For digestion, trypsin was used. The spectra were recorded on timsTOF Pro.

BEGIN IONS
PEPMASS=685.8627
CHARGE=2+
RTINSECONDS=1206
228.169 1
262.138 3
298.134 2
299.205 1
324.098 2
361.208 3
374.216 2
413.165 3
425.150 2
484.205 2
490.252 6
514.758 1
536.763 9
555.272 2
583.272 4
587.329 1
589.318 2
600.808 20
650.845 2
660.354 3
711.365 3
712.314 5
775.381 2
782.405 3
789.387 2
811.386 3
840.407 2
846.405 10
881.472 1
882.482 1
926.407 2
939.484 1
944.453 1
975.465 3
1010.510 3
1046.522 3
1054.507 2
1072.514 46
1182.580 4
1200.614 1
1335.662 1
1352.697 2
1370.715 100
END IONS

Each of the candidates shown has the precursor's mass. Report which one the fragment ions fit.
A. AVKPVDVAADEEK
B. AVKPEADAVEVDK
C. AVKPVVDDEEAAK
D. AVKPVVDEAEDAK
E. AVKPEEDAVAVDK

B, sequence AVKPEADAVEVDK.

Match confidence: 0.99
Annotation:
mz,ion
1370.715,p
1072.514,y10
600.808,y11++
846.405,y8
536.763,y10++
490.252,y4
1182.580,y11-H2O
583.272,PEADAV internal
660.354,y6
975.465,y9
711.365,b7
262.138,y2
782.405,b8
413.165,PEAD internal
361.208,y3
1010.510,b10
589.318,y5
775.381,y7
1054.507,y10-H2O
484.205,PEADA internal
228.169,VK internal
299.205,b3
881.472,b9
1200.614,y11